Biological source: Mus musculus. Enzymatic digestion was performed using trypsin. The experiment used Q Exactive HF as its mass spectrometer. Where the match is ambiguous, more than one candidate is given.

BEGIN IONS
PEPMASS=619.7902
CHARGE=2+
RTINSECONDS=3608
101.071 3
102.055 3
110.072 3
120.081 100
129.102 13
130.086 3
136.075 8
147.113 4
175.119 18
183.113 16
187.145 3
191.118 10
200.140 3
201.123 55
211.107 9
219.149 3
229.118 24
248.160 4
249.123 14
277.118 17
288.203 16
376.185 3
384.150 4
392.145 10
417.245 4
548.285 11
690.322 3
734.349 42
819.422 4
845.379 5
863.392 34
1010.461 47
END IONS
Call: EVFEDAMEIR - 0.99
Monoisotopic mass: 1237.5649 Da; Bonds covered: 7 of 9; From protein: Nucleolin (Ncl, P09405); Protein's organism: Mus musculus
Fragment ions: [(102.055, "a1"), (120.081, "F immonium"), (175.119, "y1"), (201.123, "a2"), (211.107, "b2-18"), (229.118, "b2"), (249.123, "FE-28 internal"), (277.118, "FE internal"), (288.203, "y2"), (376.185, "b3"), (392.145, "FED internal"), (417.245, "y3"), (548.285, "y4"), (734.349, "y6"), (845.379, "y7-18"), (863.392, "y7"), (1010.461, "y8")]